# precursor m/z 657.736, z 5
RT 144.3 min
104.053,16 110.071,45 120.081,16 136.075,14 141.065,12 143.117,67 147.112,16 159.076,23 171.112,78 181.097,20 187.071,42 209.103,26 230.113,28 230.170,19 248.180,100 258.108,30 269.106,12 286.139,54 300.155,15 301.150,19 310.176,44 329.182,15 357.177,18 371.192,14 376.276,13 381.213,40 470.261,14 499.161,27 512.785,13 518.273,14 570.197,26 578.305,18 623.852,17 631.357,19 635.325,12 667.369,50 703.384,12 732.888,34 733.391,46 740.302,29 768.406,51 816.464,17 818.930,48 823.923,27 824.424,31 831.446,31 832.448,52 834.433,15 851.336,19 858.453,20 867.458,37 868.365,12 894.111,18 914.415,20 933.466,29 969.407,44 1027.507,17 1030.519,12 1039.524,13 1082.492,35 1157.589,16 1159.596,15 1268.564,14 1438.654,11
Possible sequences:
* VADALTQAVAHMDDLPTAMSALSDLHAYK(+229.16), probability 0.90
Molecular formula: C140[13C]4H231N36[15N]O46S2
Share of listed intensity explained: 45%
Backbone bonds with an ion: 12 of 28
Measured neutral mass: 3283.644 Da
Fragment assignments:
M immonium 104.053
H immonium 110.071
Y immonium 136.075
a2 143.117
b2 171.112
whole tag 230.170
ADA internal 258.108
b3 286.139
DAL internal 300.155
TQA internal 301.150
a4 329.182
b4 357.177
ADAL internal 371.192
y1 376.276
b5 470.261
HMDD internal 499.161
y9++ 623.852
y10++ 667.369
y11++ 732.888
y11++ iso1 733.391
y12++ 768.406
y13++ 818.930
y14-H2O++ 858.453
y14++ 867.458
y17-NH3++ 1030.519
b14 1438.654

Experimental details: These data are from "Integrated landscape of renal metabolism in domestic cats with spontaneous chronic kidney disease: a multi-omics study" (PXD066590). The material is from Felis catus. Experimental condition: material: kidney medulla. The protein sample was treated with trypsin for digestion. Acquisition was done on Orbitrap Fusion Lumos.